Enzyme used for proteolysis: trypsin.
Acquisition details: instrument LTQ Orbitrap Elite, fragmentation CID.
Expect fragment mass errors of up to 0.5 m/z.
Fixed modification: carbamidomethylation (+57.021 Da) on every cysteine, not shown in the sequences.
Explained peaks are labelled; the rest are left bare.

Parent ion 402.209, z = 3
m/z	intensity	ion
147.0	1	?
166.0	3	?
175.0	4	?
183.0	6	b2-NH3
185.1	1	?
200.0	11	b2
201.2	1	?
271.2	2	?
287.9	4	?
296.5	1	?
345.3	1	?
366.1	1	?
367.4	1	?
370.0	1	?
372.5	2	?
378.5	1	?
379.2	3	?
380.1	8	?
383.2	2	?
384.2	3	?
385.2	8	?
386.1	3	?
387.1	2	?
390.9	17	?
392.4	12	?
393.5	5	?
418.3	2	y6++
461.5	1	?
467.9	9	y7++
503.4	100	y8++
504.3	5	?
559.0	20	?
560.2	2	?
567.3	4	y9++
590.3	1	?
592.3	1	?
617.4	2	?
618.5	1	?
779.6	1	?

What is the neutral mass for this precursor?
1203.605 Da, which is the difference m/z − 1.00728 multiplied by 3.

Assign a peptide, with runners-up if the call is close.
AQAVQDMWKK
Chance of being right: 0.99
Runners-up: none in contention

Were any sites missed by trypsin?
1 skipped, after K9.

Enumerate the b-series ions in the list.
b2.

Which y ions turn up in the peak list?
y6, y7, y8 and y9.

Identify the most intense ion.
At m/z 503.4: y8++, corresponding to the last 8 residues (AVQDMWKK), charge 2+.